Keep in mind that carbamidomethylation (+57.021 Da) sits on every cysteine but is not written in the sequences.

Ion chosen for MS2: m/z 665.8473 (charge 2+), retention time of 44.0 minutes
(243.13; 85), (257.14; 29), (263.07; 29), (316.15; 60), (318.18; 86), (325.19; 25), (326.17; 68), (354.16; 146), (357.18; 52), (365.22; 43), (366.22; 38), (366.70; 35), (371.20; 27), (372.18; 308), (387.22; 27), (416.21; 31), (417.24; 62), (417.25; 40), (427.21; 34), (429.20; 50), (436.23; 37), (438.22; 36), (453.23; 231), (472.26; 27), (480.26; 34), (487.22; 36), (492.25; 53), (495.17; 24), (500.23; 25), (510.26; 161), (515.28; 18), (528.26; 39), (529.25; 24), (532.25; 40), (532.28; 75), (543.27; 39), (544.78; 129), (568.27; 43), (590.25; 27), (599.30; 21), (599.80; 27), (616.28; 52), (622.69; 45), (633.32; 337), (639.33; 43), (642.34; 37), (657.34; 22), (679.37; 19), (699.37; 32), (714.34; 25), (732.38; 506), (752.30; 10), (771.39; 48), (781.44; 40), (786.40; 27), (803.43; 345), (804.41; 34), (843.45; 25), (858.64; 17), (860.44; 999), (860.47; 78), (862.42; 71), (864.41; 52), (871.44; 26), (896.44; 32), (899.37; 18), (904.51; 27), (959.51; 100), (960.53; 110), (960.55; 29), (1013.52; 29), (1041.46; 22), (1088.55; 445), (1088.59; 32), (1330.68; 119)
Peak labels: 318.18 = y3, 417.24 = y4, 532.28 = y5, 633.32 = y6, 732.38 = y7, 366.70 = y7^2, 803.43 = y8, 860.44 = y9, 959.51 = y10, 480.26 = y10^2, 1088.55 = y11, 544.78 = y11^2, 243.13 = b2, 372.18 = b3, 528.26 = b5, 599.30 = b6, 1013.52 = b10, 616.28 = y6-NH3, 786.40 = y8-NH3, 354.16 = b3-H2O, 453.23 = b4-H2O, 510.26 = b5-H2O, 896.44 = b9-H2O, 1330.68 = precursor, 316.15 = int. VTD, 357.18 = int. EVGA
Ranking: {"ELEVGAVTDVNGK": 0.99}
Mods: none
Elemental formula: C56H95N15O22
Calculated monoisotopic mass: 1329.6776 Da
Error: +1.8 ppm
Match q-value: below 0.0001
Species: Flavobacterium johnsoniae

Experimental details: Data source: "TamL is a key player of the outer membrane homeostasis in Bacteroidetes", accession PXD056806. The sample derives from Flavobacterium johnsoniae. Digestion protease: trypsin. MS used: timsTOF Pro.